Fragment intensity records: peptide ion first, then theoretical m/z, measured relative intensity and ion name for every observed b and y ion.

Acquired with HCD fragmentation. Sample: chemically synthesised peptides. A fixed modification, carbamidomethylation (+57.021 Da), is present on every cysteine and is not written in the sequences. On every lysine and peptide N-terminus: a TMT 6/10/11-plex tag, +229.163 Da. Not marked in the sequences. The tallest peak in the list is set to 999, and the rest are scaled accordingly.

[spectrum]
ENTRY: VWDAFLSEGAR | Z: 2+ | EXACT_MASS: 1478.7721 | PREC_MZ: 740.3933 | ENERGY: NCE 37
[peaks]
- 175.119 ... 380 y1
- 246.156 ... 30 y2
- 303.178 ... 480 y3
- 329.239 ... 629 b1
- 432.220 ... 40 y4
- 515.318 ... 120 b2
- 519.252 ... 100 y5
- 630.345 ... 729 b3
- 632.336 ... 80 y6
- 701.382 ... 400 b4
- 779.405 ... 110 y7
- 848.450 ... 490 b5
- 850.442 ... 999 y8
- 961.534 ... 210 b6
- 965.469 ... 240 y9
- 1048.567 ... 90 b7
- 1151.548 ... 649 y10
- 1177.609 ... 80 b8
- 1234.631 ... 70 b9

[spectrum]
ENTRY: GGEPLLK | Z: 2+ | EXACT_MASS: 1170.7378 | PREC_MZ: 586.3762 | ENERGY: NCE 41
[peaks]
- 287.192 ... 140 b1
- 344.213 ... 230 b2
- 376.276 ... 799 y1
- 473.256 ... 999 b3
- 489.360 ... 350 y2
- 570.308 ... 250 b4
- 602.444 ... 120 y3
- 683.393 ... 490 b5
- 699.497 ... 769 y4
- 796.477 ... 270 b6
- 885.561 ... 50 y6

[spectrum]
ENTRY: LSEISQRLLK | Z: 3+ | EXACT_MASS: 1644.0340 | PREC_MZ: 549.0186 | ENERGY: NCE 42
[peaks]
- 245.184 ... 10 y2^2+
- 343.254 ... 170 b1
- 376.276 ... 999 y1
- 379.776 ... 20 y4^2+
- 443.805 ... 350 y5^2+
- 487.321 ... 30 y6^2+
- 489.360 ... 729 y2
- 522.306 ... 150 b7^2+
- 543.863 ... 360 y7^2+
- 559.329 ... 559 b3
- 578.848 ... 40 b8^2+
- 602.444 ... 290 y3
- 608.385 ... 20 y8^2+
- 635.390 ... 40 b9^2+
- 651.901 ... 170 y9^2+
- 672.413 ... 230 b4
- 759.445 ... 120 b5
- 886.604 ... 30 y5
- 887.504 ... 40 b6
- 973.636 ... 20 y6
- 1086.720 ... 30 y7
- 1302.794 ... 20 y9

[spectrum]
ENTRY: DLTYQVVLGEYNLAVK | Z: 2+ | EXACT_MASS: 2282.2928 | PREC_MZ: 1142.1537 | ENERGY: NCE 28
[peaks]
- 345.197 ... 260 b1
- 376.276 ... 749 y1
- 458.281 ... 180 b2
- 475.344 ... 390 y2
- 546.381 ... 460 y3
- 559.329 ... 280 b3
- 722.392 ... 410 b4
- 773.508 ... 190 y5
- 850.451 ... 639 b5
- 936.572 ... 270 y6
- 949.519 ... 999 b6
- 1048.588 ... 769 b7
- 1065.614 ... 180 y7
- 1122.636 ... 909 y8
- 1161.672 ... 659 b8
- 1235.720 ... 759 y9
- 1334.788 ... 659 y10
- 1347.736 ... 370 b10
- 1433.857 ... 280 y11
- 1561.915 ... 270 y12

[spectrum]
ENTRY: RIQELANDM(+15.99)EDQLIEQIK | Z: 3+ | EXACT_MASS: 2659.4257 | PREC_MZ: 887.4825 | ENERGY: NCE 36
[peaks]
- 314.211 ... 10 b3^2+
- 376.276 ... 819 y1
- 378.732 ... 70 b4^2+
- 386.271 ... 70 b1
- 435.274 ... 50 b5^2+
- 470.793 ... 60 b6^2+
- 489.360 ... 500 y2
- 499.355 ... 30 b2
- 527.814 ... 90 b7^2+
- 585.327 ... 859 b8^2+
- 617.418 ... 470 y3
- 627.414 ... 30 b3
- 658.845 ... 80 b9^2+
- 723.366 ... 100 b10^2+
- 746.461 ... 999 y4
- 756.457 ... 140 b4
- 780.880 ... 639 b11^2+
- 803.913 ... 60 y11^2+
- 844.909 ... 569 b12^2+
- 859.545 ... 669 y5
- 901.451 ... 200 b13^2+
- 940.578 ... 110 b6
- 957.993 ... 40 b14^2+
- 972.629 ... 220 y6
- 1022.515 ... 40 b15^2+
- 1054.621 ... 100 b7
- 1086.544 ... 20 b16^2+
- 1100.688 ... 100 y7
- 1169.648 ... 210 b8
- 1215.715 ... 60 y8
- 1316.683 ... 20 b9
- 1344.757 ... 30 y9
- 1445.726 ... 10 b10
- 1560.753 ... 50 b11
- 1688.811 ... 20 b12
- 1801.895 ... 10 b13

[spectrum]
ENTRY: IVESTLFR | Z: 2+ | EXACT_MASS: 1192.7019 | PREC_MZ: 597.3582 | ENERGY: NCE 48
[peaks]
- 175.119 ... 999 y1
- 322.187 ... 140 y2
- 343.254 ... 589 b1
- 435.271 ... 60 y3
- 442.323 ... 310 b2
- 536.319 ... 40 y4
- 571.365 ... 310 b3
- 623.351 ... 120 y5
- 658.397 ... 230 b4
- 752.394 ... 30 y6
- 759.445 ... 100 b5
- 851.462 ... 60 y7

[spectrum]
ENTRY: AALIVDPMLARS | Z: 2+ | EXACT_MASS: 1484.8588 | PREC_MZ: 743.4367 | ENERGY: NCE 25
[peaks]
- 301.207 ... 40 b1
- 372.244 ... 40 b2
- 485.328 ... 60 b3
- 598.413 ... 50 b4
- 674.365 ... 999 y6
- 690.915 ... 70 b11^2+
- 697.481 ... 30 b5
- 789.392 ... 10 y7
- 812.508 ... 759 b6
- 888.461 ... 20 y8
- 1001.545 ... 20 y9
- 1114.629 ... 20 y10
- 1185.666 ... 20 y11

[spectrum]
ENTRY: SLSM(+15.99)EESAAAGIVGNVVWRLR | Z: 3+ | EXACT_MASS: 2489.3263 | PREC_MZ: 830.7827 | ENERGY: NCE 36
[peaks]
- 175.119 ... 999 y1
- 288.203 ... 219 y2
- 317.202 ... 406 b1
- 365.230 ... 62 y5^2+
- 414.764 ... 62 y6^2+
- 430.286 ... 375 b2
- 444.304 ... 125 y3
- 471.785 ... 62 y7^2+
- 517.318 ... 312 b3
- 549.830 ... 312 y9^2+
- 606.372 ... 94 y10^2+
- 630.383 ... 125 y4
- 634.883 ... 187 y11^2+
- 664.354 ... 312 b4
- 670.401 ... 219 y12^2+
- 705.920 ... 94 y13^2+
- 741.439 ... 219 y14^2+
- 784.955 ... 531 y15^2+
- 793.396 ... 312 b5
- 828.520 ... 156 y6
- 849.476 ... 531 y16^2+
- 913.997 ... 312 y17^2+
- 922.439 ... 187 b6
- 1009.471 ... 125 b7
- 1031.031 ... 125 y19^2+
- 1080.508 ... 187 b8
- 1087.573 ... 406 y20^2+
- 1098.653 ... 437 y9
- 1102.073 ... 94 b19^2+
- 1151.545 ... 219 b9
- 1158.615 ... 375 b20^2+
- 1211.737 ... 62 y10
- 1222.582 ... 125 b10
- 1268.759 ... 281 y11
- 1279.604 ... 343 b11
- 1339.796 ... 187 y12

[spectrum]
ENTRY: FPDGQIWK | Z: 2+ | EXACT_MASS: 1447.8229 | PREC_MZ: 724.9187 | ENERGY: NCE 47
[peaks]
- 376.276 ... 879 y1
- 377.239 ... 999 b1
- 474.291 ... 50 b2
- 562.355 ... 779 y2
- 589.318 ... 400 b3
- 646.340 ... 140 b4
- 675.439 ... 170 y3
- 774.398 ... 290 b5
- 803.498 ... 20 y4
- 860.519 ... 160 y5
- 887.482 ... 50 b6
- 975.546 ... 40 y6
- 1072.599 ... 90 y7

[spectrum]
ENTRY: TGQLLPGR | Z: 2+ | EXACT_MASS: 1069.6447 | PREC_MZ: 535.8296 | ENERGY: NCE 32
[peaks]
- 175.119 ... 360 y1
- 232.140 ... 20 y2
- 329.193 ... 370 y3
- 331.218 ... 130 b1
- 388.239 ... 60 b2
- 442.277 ... 90 y4
- 516.298 ... 270 b3
- 555.361 ... 90 y5
- 629.382 ... 609 b4
- 683.420 ... 40 y6
- 740.441 ... 270 y7
- 742.466 ... 999 b5
- 839.519 ... 20 b6
- 896.540 ... 210 b7

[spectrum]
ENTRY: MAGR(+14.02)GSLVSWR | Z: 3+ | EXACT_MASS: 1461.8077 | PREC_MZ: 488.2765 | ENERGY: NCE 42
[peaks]
- 175.119 ... 999 y1
- 274.153 ... 90 y4^2+
- 330.197 ... 160 b4^2+
- 330.695 ... 60 y5^2+
- 358.707 ... 90 b5^2+
- 361.198 ... 140 y2
- 361.211 ... 350 b1
- 374.211 ... 100 y6^2+
- 402.223 ... 90 b6^2+
- 432.248 ... 290 b2
- 448.230 ... 579 y3
- 458.765 ... 220 b7^2+
- 489.269 ... 270 b3
- 508.300 ... 160 b8^2+
- 516.291 ... 140 y9^2+
- 547.299 ... 509 y4
- 551.816 ... 509 b9^2+
- 644.855 ... 30 b10^2+
- 660.383 ... 170 y5
- 747.415 ... 110 y6
- 803.440 ... 10 b6
- 804.436 ... 250 y7
- 916.524 ... 40 b7

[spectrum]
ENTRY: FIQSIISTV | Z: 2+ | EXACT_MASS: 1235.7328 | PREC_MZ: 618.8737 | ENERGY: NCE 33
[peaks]
- 118.086 ... 40 y1
- 219.134 ... 350 y2
- 306.166 ... 90 y3
- 377.239 ... 70 b1
- 419.250 ... 20 y4
- 490.323 ... 150 b2
- 618.381 ... 490 b3
- 619.366 ... 190 y6
- 705.413 ... 829 b4
- 818.497 ... 999 b5
- 931.581 ... 400 b6
- 1018.613 ... 110 b7

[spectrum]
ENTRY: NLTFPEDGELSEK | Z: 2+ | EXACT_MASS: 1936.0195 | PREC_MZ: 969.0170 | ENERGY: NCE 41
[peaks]
- 344.213 ... 999 b1
- 376.276 ... 330 y1
- 457.297 ... 539 b2
- 505.318 ... 120 y2
- 558.345 ... 559 b3
- 592.350 ... 220 y3
- 705.434 ... 240 y4
- 834.477 ... 20 y5
- 891.498 ... 160 y6
- 931.509 ... 10 b6
- 1006.525 ... 30 y7
- 1046.536 ... 30 b7
- 1135.568 ... 20 y8
- 1232.621 ... 100 y9
- 1379.689 ... 10 y10